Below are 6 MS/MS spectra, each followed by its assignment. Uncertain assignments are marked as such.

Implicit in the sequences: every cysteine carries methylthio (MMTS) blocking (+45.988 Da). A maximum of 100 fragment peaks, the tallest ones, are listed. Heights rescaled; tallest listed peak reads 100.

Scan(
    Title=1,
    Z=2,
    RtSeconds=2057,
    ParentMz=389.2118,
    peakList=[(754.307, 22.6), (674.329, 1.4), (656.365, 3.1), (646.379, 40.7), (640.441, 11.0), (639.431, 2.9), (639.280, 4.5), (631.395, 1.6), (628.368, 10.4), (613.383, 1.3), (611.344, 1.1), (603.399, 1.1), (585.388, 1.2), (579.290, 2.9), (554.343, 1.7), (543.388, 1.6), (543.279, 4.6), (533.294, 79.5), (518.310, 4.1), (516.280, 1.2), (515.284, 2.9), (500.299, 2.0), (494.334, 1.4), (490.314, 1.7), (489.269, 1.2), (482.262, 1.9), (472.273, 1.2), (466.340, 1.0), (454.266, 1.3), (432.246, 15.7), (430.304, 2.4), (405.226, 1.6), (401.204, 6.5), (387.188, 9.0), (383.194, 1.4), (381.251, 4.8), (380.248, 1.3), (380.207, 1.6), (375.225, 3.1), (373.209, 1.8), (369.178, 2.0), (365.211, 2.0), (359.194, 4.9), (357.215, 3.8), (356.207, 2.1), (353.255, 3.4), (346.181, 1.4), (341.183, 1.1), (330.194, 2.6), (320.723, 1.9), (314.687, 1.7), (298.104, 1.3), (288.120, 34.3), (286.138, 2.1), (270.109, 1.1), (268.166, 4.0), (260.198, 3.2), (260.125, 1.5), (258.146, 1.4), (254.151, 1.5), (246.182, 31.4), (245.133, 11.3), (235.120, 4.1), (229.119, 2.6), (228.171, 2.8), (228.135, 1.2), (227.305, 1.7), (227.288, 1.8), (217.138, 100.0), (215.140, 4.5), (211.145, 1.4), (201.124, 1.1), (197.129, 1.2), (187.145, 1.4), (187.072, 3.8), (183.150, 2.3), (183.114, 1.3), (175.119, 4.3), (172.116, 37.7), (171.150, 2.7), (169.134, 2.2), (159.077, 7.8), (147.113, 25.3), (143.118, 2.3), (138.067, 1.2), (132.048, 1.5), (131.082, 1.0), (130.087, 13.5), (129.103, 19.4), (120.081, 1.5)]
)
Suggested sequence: MLTGEVK
Confidence: very high, 99%
Monoisotopic mass: 776.4102 Da
Precursor error: -1.5 ppm
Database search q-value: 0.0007
Assigned peaks: a2 at 217.14, y5 at 533.29, y6 at 646.38, int. TGE at 288.12, y2 at 246.18, y1 at 147.11, y1-18 at 129.10, y4 at 432.25, y1-17 at 130.09, b2 at 245.13, y6-18 at 628.37, int. TGEV at 387.19, int. TG at 159.08, int. LTGE at 401.20, int. LT at 215.14, y3-18 at 357.22, int. GE at 187.07, y3 at 375.23, y5-18 at 515.28, y2-18 at 228.17, int. EV at 229.12, y6-18^2 at 314.69, parent-18^2 at 380.21, int. LT-28 at 187.15, b3 at 346.18, y5-18^2 at 258.15, int. LT-18 at 197.13, int. TGE-18 at 270.11, int. EV-28 at 201.12, int. TG-28 at 131.08

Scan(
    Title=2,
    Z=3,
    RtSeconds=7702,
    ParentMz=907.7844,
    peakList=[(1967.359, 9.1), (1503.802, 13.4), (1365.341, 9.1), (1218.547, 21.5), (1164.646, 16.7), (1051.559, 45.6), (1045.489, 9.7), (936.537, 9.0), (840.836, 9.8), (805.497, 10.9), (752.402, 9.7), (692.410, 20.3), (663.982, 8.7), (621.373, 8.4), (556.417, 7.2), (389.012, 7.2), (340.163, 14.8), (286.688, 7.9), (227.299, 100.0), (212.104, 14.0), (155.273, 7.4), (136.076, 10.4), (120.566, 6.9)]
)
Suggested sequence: DKEDIM[+15.9949]QWGVPNQIDMIALSFVR
Confidence: high, 90%
Monoisotopic mass: 2720.3302 Da
Precursor error: +0.4 ppm
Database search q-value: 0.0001
Organism: Arabidopsis thaliana
Assigned peaks: y9 at 1051.56, b10 at 1218.55, y6 at 692.41, y10 at 1164.65, int. PNQ at 340.16, int. PN at 212.10, y13 at 1503.80, y7 at 805.50, y13^2 at 752.40, y8 at 936.54, y5 at 621.37

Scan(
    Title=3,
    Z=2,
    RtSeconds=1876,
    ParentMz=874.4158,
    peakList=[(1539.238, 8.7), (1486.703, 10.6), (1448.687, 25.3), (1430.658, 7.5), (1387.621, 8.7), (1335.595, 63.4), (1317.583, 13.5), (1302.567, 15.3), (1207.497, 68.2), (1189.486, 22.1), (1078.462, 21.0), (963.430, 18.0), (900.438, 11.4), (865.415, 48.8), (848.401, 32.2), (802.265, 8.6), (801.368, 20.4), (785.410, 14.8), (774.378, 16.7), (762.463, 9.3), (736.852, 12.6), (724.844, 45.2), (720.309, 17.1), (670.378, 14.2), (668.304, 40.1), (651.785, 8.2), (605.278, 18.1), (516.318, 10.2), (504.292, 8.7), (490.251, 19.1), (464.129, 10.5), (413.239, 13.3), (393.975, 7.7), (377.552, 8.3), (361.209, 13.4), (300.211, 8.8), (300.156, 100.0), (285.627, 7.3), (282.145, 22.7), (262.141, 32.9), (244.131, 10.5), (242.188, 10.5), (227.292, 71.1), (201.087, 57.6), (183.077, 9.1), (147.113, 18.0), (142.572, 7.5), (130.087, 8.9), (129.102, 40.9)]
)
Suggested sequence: EAVIKEDDKDDEVDK
Confidence: very high, 99%
Monoisotopic mass: 1746.8160 Da
Precursor error: +0.6 ppm
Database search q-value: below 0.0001
Assigned peaks: b3 at 300.16, y10 at 1207.50, y11 at 1335.60, b2 at 201.09, parent-18^2 at 865.42, y12^2 at 724.84, y1-18 at 129.10, y11^2 at 668.30, y2 at 262.14, y7 at 848.40, y12 at 1448.69, b3-18 at 282.15, y10-18 at 1189.49, y9 at 1078.46, b14^2 at 801.37, y4 at 490.25, y5 at 605.28, y1 at 147.11, y8 at 963.43, y6 at 720.31, y13^2 at 774.38, b7 at 785.41, b6 at 670.38, y11-18 at 1317.58, y3 at 361.21, b4 at 413.24, b8 at 900.44, b13 at 1486.70, int. IK at 242.19, y2-18 at 244.13, b2-18 at 183.08, y1-17 at 130.09, b12 at 1387.62, y12-18 at 1430.66

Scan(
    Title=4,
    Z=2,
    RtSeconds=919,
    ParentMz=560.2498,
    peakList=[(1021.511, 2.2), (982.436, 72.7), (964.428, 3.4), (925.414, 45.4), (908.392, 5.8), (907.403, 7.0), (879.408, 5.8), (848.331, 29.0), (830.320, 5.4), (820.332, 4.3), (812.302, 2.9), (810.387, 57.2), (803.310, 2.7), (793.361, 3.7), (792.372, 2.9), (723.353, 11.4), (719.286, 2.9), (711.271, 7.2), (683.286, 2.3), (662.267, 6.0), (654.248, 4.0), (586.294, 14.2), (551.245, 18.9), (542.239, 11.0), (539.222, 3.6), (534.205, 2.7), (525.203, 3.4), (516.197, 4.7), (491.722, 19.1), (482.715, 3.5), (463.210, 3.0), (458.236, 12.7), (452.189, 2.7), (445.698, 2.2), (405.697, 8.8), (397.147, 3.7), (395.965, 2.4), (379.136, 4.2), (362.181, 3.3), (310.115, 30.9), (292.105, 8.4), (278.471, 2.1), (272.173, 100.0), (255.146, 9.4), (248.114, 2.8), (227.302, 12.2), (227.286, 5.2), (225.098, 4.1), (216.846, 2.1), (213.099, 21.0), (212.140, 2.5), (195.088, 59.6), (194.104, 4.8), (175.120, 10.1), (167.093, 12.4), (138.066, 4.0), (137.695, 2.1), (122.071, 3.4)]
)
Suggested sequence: HFFDDWPR
Confidence: moderate, 65%
Assigned peaks: y2 at 272.17, y7 at 982.44, b6 at 848.33, y7^2 at 491.72, parent-18^2 at 551.25, y1 at 175.12, y2-17 at 255.15, b5 at 662.27, b6-18 at 830.32, y7-18^2 at 482.72, y7-18 at 964.43

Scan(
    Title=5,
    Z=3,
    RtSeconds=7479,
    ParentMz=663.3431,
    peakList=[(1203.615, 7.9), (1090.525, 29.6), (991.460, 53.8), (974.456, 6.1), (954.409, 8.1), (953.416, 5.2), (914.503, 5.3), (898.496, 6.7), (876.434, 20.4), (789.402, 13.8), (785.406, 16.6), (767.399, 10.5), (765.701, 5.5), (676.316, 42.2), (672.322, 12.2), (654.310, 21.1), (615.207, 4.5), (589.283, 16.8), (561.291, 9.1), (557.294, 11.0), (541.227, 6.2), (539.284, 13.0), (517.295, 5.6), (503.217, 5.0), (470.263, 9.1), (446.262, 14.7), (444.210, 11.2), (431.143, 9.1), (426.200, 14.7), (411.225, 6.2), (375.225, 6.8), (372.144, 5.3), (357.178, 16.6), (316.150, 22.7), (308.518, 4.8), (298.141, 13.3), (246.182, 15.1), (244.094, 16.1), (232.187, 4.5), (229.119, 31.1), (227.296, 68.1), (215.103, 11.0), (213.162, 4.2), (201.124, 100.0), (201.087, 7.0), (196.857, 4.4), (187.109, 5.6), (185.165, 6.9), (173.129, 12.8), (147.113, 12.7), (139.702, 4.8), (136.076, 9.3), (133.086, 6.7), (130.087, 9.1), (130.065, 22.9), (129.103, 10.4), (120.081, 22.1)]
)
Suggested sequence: DLSLDGALIVDSIDDAEVK
Confidence: very high, 99%
Monoisotopic mass: 1986.9997 Da
Precursor error: +3.9 ppm
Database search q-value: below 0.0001
Assigned peaks: a2 at 201.12, y9 at 991.46, y6 at 676.32, b2 at 229.12, y10 at 1090.53, b3 at 316.15, b7-18 at 654.31, y8 at 876.43, int. LDGA at 357.18, b8 at 785.41, int. DGA at 244.09, y2 at 246.18, y4 at 446.26, y7 at 789.40, b3-18 at 298.14, y1 at 147.11, b7 at 672.32, int. VD at 215.10, b8-18 at 767.40, y1-18 at 129.10, y5 at 561.29, int. DDAE at 431.14, y1-17 at 130.09, y11 at 1203.62, int. AE at 201.09, int. IV-28 at 185.17, y3 at 375.23, b9 at 898.50, b4-18 at 411.23, int. VD-28 at 187.11, int. IV at 213.16

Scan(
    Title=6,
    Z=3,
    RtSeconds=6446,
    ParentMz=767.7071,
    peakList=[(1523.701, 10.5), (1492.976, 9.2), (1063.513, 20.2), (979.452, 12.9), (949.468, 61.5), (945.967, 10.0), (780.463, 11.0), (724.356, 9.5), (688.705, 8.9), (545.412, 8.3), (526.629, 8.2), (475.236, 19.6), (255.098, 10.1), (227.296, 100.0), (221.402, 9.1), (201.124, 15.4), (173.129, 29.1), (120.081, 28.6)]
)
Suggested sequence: SLMGSVTTSNFLNPQDDLSFK
Confidence: low, 60%
Assigned peaks: y8 at 949.47, a2 at 173.13, immonium F at 120.08, y9 at 1063.51, y8^2 at 475.24, b2 at 201.12, y6 at 724.36

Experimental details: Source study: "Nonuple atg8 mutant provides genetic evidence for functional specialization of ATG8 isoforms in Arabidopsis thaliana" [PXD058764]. Sample: Arabidopsis thaliana. Sample conditions: strain: Col-0; material: seedlings, 7-day-old; extract: streptavidin pull-down of biotinylated proteins, on-bead trypsin digest. The protein sample was treated with trypsin for digestion. Fragmentation: HCD; instrument: Orbitrap Exploris 480.